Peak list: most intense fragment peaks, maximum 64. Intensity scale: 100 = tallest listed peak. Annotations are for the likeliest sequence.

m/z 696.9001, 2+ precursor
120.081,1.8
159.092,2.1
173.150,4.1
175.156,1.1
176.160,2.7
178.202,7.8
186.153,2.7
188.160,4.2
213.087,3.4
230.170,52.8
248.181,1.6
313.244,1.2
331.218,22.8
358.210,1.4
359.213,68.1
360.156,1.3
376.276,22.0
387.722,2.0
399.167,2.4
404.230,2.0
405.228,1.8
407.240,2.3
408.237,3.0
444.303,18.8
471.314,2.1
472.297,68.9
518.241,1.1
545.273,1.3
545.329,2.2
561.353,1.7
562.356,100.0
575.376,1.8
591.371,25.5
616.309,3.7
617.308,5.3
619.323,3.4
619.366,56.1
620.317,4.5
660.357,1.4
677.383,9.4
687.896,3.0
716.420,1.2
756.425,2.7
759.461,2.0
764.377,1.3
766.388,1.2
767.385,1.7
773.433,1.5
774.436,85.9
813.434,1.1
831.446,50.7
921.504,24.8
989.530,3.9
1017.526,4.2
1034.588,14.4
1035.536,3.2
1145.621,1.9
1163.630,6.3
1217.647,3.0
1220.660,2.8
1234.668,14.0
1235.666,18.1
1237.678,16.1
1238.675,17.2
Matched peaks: 376.276: y1, 562.356: y2, 677.383: y3, 774.436: y4, 387.722: y4(2+), 921.504: y5, 1034.588: y6, 359.213: b1, 472.297: b2, 619.366: b3, 716.420: b4, 831.446: b5, 1017.526: b6, 545.329: y2-17, 660.357: y3-17, 756.425: y4-18, 813.434: b5-18, 331.218: a1, 444.303: a2, 591.371: a3, 989.530: a6, 687.896: prec-18(2+), 213.087: internal PD, 358.210: internal LFP, 360.156: internal FPD, 399.167: internal PDW, 120.081: imm F, 159.092: imm W, 230.170: cleaved tag
Candidates, best first:
#1 [+229.1629]-ELFPDWK[+229.1629]: 99%
Modified residues: a TMT 6/10/11-plex tag on the N-terminus and a TMT 6/10/11-plex tag on K7; Elemental formula: C62[13C]8H103N11[15N]2O16; Monoisotopic mass: 1391.7855 Da; Error: +0.1 ppm; Backbone bonds with an ion: 6 of 6; Source protein: Electron transfer flavoprotein-ubiquinone oxidoreductase, mitochondrial (Etfdh, Q921G7); Residues whose order the peaks leave open: none

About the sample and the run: The sample material stems from Mus musculus. The sample: run type: fraction series; material: liver; genotype: Hlcs floxed; time: 24 h fasted; tmt mix: eGFP-injected control and iCre-injected Hlcs liver knockout; fraction: 8. The proteins were cleaved with trypsin. MS instrument: Orbitrap Fusion Lumos | fragmentation: HCD.